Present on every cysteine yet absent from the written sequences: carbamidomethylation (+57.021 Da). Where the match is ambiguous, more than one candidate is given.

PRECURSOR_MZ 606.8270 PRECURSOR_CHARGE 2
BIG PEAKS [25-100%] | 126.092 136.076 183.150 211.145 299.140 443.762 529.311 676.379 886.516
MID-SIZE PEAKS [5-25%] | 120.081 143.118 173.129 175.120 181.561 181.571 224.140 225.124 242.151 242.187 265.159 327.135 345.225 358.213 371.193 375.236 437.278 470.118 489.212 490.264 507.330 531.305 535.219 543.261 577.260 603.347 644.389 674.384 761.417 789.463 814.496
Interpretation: YYPIFPGSIR
Est. probability: 99%
Modifications: none
Formula: C60H85N13O14
Calculated monoisotopic mass: 1211.6339 Da
Intensity explained: 64%
Protein: DNA polymerase alpha subunit B (POL12, P38121)
Species: Saccharomyces cerevisiae
Measured neutral mass: 1211.639 Da
Residues the ladder does not order: P6-G7, S8-I9
Fragment ions: 886.516 (y8) | 676.379 (y6) | 529.311 (y5) | 136.076 (imm. Y) | 183.150 (int PI-CO) | 299.140 (a2) | 211.145 (int PI) | 443.762 (y8^2) | 175.120 (y1) | 789.463 (y7) | 358.213 (y3-NH3) | 120.081 (imm. F) | 375.236 (y3) | 327.135 (b2) | 265.159 (y5^2)

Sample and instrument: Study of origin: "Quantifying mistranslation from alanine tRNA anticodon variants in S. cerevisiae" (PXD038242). The biological source of the sample is Saccharomyces cerevisiae. Sample conditions: material: cells; medium: medium lacking leucine and uracil. Digestion: trypsin. Mass spectrometer Orbitrap Eclipse, fragmentation HCD.